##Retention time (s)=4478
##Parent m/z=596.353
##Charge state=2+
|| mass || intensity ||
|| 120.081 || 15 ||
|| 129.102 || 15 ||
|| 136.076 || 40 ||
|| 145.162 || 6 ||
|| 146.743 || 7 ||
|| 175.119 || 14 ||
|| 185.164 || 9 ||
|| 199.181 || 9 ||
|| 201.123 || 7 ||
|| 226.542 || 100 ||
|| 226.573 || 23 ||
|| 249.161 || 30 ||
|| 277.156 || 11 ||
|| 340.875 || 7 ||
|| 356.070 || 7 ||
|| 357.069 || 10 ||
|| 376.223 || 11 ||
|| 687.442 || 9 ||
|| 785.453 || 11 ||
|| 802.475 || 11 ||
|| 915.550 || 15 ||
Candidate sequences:
#1 LYLDIVVGATK 90%
Mods: none
Chemical formula: C56H94N12O16
Calculated mass: 1190.6911 Da
Backbone bonds with an ion: 4 of 10
Ion assignments:
mz,ion
376.223,y4
687.442,y7
802.475,y8
915.550,y9
277.156,b2
129.102,y1-H2O
785.453,y8-NH3
249.161,a2
136.076,imm(Y)

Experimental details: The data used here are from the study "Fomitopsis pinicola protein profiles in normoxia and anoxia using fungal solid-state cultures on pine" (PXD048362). The sample material stems from Fomitopsis pinicola. Protein digestion was performed with trypsin. Mass spectrometer: Orbitrap Exploris 480.